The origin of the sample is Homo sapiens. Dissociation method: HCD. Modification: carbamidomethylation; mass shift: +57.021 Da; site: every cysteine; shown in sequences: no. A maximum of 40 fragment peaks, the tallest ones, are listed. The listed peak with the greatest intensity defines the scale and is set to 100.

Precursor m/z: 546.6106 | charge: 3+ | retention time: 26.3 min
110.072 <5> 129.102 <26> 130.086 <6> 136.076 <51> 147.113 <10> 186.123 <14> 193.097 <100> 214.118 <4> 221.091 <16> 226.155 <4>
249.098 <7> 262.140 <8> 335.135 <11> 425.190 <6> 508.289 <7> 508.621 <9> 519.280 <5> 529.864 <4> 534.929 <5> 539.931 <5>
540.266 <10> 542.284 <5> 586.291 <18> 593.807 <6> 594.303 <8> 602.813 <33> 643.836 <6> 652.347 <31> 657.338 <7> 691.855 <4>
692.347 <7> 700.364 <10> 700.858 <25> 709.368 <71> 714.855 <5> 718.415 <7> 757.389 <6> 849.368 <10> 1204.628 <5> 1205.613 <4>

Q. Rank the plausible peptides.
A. GYNVNDEKAKEKDK (confidence 99%)

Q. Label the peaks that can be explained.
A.
y1+	147.113
y2+	262.140
y4+	519.280
y6+	718.415
y10+	1204.628
y10++	602.813
y11++	652.347
y12++	709.368
b2+	221.091
b3+	335.135
y1-H2O+	129.102
y1-NH3+	130.086
y10-H2O++	593.807
y10-NH3++	594.303
y11-NH3++	643.836
y12-H2O++	700.364
y12-NH3++	700.858
a2+	193.097
internal-NV-CO	186.123
internal-NV	214.118
imm Y	136.076

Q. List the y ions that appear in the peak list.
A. y1, y2, y4, y6, y10, y11 and y12.

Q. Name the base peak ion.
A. The ion a2+ gives the peak at m/z 193.097; it corresponds to the first 2 residues (GY), charge 1+, minus CO.

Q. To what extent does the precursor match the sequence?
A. Computed m/z 546.6092, giving +2.6 ppm error.

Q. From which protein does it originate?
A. Brain acid soluble protein 1 (BASP1, P80723), residues 11 to 24.